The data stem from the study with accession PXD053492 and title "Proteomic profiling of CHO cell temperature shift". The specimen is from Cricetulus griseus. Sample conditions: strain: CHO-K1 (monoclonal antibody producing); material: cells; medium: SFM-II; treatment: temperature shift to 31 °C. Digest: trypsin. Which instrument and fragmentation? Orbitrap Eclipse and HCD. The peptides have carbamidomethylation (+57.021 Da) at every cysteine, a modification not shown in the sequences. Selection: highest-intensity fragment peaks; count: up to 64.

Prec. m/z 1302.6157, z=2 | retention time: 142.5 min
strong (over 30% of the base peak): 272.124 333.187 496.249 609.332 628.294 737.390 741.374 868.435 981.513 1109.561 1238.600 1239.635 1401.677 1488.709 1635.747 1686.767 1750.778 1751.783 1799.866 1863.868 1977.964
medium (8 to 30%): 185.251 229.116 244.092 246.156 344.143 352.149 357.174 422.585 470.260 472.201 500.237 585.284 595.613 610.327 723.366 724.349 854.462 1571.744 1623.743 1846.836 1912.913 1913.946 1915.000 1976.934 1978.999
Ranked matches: {"GVDLDQLLDM[Oxidation]SYEQLMQLYSAR": "confident, 99%"}
Precursor error: -3.0 ppm; Intensity explained: 88%; Bonds covered: 17 of 21; Precursor neutral mass: 2603.217 Da; Order taken from the database: G1-D3, L4-D5, A21-R22
Annotation: 1751.78 y14 M+1; 496.25 y4; 333.19 y3; 1863.87 y15; 1488.71 y12; 737.39 y6; 609.33 y5; 868.44 y7; 1750.78 y14; 1686.77 y14-CH4SO; 1799.87 y15-CH4SO; 741.37 b7; 1109.56 y9; 981.51 y8; 1401.68 y11; 1238.60 y10; 1635.75 y13; 272.12 b3; 628.29 b6; 357.17 int(LDQ); 246.16 y2; 1571.74 y13-CH4SO; 470.26 int(LDQL); 500.24 b5; 854.46 b8; 723.37 b7-H2O; 244.09 int(DQ); 229.12 int(DL); 1976.93 y16; 344.14 int(DLD); 1623.74 b14; 1846.84 y15-NH3; 472.20 int(DLDQ); 724.35 b7-NH3